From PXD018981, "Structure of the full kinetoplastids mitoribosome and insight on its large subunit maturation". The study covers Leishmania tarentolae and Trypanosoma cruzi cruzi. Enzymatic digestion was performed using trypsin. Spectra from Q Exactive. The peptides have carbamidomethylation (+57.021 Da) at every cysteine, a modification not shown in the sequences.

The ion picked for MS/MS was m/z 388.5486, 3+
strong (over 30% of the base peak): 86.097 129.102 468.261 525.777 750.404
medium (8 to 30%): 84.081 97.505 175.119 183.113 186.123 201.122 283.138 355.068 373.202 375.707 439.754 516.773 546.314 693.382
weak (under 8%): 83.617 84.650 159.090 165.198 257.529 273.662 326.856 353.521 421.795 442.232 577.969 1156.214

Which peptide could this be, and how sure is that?
LDGKGFGWKR
Confidence in the match: confident, 99%

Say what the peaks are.
175.12 = y1 +R, 546.31 = y4 +GWK, 273.66 = y4 2+, 693.38 = y5 +F, 750.40 = y6 +G, 375.71 = y6 2+, 439.75 = y7 2+ +K, 468.26 = y8 2+ +G, 525.78 = y9 2+ +D, 516.77 = y9-H2O 2+, 201.12 = a2, 186.12 = internal GK, 84.08 = imm K-NH3, 86.10 = imm L/I, 159.09 = imm W

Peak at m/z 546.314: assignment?
The peak at m/z 546.314 belongs to y4, i.e. the last 4 residues (GWKR), charge 1+.